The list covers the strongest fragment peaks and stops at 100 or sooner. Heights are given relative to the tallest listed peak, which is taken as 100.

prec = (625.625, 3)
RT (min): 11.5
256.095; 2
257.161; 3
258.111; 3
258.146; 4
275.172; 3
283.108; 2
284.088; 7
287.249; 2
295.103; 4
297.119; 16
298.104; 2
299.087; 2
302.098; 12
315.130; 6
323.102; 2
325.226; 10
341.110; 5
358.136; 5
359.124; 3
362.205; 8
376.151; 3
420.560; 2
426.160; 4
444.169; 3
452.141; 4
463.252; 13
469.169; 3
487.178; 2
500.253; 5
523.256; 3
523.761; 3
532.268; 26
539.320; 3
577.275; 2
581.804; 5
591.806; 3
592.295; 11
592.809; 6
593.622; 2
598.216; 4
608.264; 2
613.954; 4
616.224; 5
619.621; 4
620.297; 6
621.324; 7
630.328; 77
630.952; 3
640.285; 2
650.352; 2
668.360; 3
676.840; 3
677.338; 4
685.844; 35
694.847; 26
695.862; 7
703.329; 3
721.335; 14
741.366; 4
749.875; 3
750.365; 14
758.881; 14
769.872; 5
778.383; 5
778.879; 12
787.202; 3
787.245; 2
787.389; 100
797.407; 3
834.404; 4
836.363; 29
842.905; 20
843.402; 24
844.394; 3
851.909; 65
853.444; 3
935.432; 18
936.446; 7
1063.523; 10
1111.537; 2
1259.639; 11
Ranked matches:
1) GDEGQEPVKVDEETSQK: 99%
Modified residues: none; Elemental formula: C76H123N21O34; Matched intensity: 84%; Cleavages seen: 14 of 16; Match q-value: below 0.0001; Stretches of unproven order: G1-D2, Q16-K17
Explained peaks: 275.172 y2, 362.205 y3, 463.252 y4, 592.295 y5, 721.335 y6, 836.363 y7, 935.432 y8, 1063.523 y9, 532.268 y9++, 581.804 y10++, 1259.639 y11, 630.328 y11++, 694.847 y12++, 758.881 y13++, 787.389 y14++, 851.909 y15++, 302.098 b3, 359.124 b4, 487.178 b5, 616.224 b6, 257.161 y2-H2O, 258.146 y2-NH3, 703.329 y6-H2O, 523.256 y9-H2O++, 523.761 y9-NH3++, 621.324 y11-H2O++, 685.844 y12-H2O++, 749.875 y13-H2O++, 750.365 y13-NH3++, 778.383 y14-H2O++, 778.879 y14-NH3++, 842.905 y15-H2O++, 843.402 y15-NH3++, 284.088 b3-H2O, 341.110 b4-H2O, 469.169 b5-H2O, 598.216 b6-H2O, 619.621 precursor-H2O+++, 258.111 int(QE), 297.119 int(EGQ-H2O), 315.130 int(EGQ), 325.226 int(PVK), 444.169 int(EGQE), 539.320 int(PVKVD), 668.360 int(PVKVDE)

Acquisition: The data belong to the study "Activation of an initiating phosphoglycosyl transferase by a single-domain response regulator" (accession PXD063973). This sample is of Myxococcus xanthus DK 1622 origin. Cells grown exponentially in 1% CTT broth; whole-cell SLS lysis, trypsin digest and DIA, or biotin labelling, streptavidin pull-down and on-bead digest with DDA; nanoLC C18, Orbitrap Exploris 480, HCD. Experimental condition: strain: DK1622 background; material: cells. Digested with trypsin. Mass spectrometer: Orbitrap Exploris 480. Fragmentation method: HCD.